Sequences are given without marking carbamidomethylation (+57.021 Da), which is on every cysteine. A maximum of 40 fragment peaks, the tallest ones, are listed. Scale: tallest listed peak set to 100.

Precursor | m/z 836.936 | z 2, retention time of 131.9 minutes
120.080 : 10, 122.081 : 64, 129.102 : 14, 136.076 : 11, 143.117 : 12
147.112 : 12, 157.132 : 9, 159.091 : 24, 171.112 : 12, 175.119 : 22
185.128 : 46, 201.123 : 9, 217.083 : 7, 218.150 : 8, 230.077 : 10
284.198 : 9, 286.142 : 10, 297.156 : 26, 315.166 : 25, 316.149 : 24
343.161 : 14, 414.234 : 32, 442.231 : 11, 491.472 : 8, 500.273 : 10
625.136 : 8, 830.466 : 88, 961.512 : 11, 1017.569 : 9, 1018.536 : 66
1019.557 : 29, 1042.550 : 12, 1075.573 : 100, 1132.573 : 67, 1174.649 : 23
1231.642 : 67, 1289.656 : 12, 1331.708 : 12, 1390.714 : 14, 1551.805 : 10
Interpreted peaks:
y1 +R	175.12
y8	830.47
y9 +M	961.51
y10 +G	1018.54
y11 +N	1132.57
y12 +V	1231.64
b3 +GDG	230.08
b4 +L	343.16
b5 +V	442.23
a4	315.17
a5	414.23
int DGL	286.14
Ranking:
* GDGLVVNGMPVSLSATR - 99%
Matched intensity: 44%
Bonds covered: 8 of 16
Order not fixed by the main ion series: G1-G3, P10-T16
Probable second peptide in the scan: LAVTDVGPYQEGLLAK, 2+, precursor 837.46. Ions: y1 147.11, b2 185.13, y2 218.15, b3 284.20, b5 500.27, y10 1075.57, y11 1174.65, y13 1390.71

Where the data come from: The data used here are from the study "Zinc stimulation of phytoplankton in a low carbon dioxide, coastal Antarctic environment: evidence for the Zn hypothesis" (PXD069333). Shipboard incubation experiments with natural coastal Antarctic phytoplankton communities tested whether zinc, iron and vitamin B12 limit growth. Seawater was amended with iron, zinc, B12, combinations, or the iron chelator desferrioxamine B, and the biomass was analysed by metaproteomics to detect zinc and iron stress proteins. The sample: organism: marine phytoplankton community (marine metagenome); material: seawater particulate biomass on GFF filter; setting: coastal Antarctic surface ocean, shipboard incubation. Enzyme: trypsin. Spectra from Orbitrap Fusion.